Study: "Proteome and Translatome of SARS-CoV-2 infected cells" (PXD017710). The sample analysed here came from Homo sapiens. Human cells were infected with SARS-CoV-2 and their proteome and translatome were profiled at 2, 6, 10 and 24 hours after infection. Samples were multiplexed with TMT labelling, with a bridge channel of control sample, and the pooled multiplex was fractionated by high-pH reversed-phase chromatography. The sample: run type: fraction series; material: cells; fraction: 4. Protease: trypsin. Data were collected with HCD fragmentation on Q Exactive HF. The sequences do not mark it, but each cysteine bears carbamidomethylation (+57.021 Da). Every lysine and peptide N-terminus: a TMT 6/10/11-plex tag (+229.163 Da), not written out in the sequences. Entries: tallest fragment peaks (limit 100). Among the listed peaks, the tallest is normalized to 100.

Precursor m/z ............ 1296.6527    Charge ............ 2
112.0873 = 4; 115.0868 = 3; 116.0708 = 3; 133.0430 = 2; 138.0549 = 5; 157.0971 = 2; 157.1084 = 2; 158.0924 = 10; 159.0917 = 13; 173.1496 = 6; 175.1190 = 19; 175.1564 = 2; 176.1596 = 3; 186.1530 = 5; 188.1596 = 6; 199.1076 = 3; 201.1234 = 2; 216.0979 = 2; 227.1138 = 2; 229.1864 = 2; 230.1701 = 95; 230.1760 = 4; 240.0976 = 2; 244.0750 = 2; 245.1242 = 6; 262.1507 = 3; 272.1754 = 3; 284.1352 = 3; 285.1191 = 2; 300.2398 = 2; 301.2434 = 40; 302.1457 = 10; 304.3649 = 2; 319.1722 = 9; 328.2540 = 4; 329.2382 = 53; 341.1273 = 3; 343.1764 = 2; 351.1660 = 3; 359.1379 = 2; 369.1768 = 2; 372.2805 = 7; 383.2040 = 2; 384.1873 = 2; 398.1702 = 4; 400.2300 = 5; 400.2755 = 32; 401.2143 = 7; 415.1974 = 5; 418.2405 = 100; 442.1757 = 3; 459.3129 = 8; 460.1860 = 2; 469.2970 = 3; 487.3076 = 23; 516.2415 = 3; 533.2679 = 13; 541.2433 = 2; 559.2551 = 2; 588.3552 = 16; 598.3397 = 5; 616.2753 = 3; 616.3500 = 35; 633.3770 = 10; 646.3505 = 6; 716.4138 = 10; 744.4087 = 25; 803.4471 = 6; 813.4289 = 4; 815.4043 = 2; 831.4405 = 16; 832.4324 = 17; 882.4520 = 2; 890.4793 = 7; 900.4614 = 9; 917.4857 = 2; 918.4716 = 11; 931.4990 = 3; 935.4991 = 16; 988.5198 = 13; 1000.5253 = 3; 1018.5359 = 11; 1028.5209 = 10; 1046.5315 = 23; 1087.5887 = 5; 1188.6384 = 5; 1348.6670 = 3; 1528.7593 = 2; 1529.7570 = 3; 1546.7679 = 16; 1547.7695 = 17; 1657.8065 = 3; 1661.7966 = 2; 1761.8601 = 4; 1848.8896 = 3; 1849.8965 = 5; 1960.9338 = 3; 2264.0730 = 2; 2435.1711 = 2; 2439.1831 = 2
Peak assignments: 175.1190 y1+ +R, 262.1507 y2+ +S, 319.1722 y3+ +G, 418.2405 y4+ +V, 533.2679 y5+ +D, 646.3505 y6+ +I, 832.4324 y7+ +W, 931.4990 y8+ +V, 988.5198 y9+ +G, 1087.5887 y10+ +V, 1188.6384 y11+ +T, 1348.6670 y12+ +C, 1546.7679 y14+ +PT, 1761.8601 y16+ +SQ, 1848.8896 y17+ +S, 2264.0730 y21+, 329.2382 b1+ +V, 400.2755 b2+ +A, 487.3076 b3+ +S, 616.3500 b4+ +E, 744.4087 b5+ +Q, 831.4405 b6+ +S, 918.4716 b7+ +S, 1046.5315 b8+ +Q, 1661.7966 b14+, 157.1084 y1-H2O+, 158.0924 y1-NH3+, 245.1242 y2-NH3+, 302.1457 y3-NH3+, 400.2300 y4-H2O+, 401.2143 y4-NH3+, 516.2415 y5-NH3+, 815.4043 y7-NH3+, 1528.7593 y14-H2O+, 1657.8065 y15-NH3+, 469.2970 b3-H2O+, 598.3397 b4-H2O+, 813.4289 b6-H2O+, 900.4614 b7-H2O+, 1028.5209 b8-H2O+, 301.2434 a1+, 372.2805 a2+, 459.3129 a3+, 588.3552 a4+, 716.4138 a5+, 803.4471 a6+, 890.4793 a7+, 1018.5359 a8+, 157.0971 internal VG, 199.1076 internal PT, 201.1234 internal TV, 216.0979 internal QS, 341.1273 internal PTC-H2O, 343.1764 internal GVW, 359.1379 internal PTC, 415.1974 internal WID, 460.1860 internal PTCT, 559.2551 internal PTCTV, 616.2753 internal PTCTVG, 112.0873 imm. R-NH3, 133.0430 imm. C(cam), 159.0917 imm. W, 230.1701 intact tag, 1529.7570 y14-H2O+ isotope, 1547.7695 y14+ isotope, 1849.8965 y17+ isotope
Candidate sequences:
  VASEQSSQPTCTVGVWIDVGSR (confidence 99%)
Modifications: only the fixed ones
Molecular formula: C107[13C]4H179N30[15N]O38S
Calculated monoisotopic mass: 2591.2853 Da
Precursor error: +2.2 ppm
Matched intensity: 87%
Protein: Cytochrome b-c1 complex subunit 1, mitochondrial (UQCRC1, P31930)
Location: 59-80
Species: Homo sapiens
Precursor neutral mass: 2591.291 Da
Order not shown by the fragments: P9-T10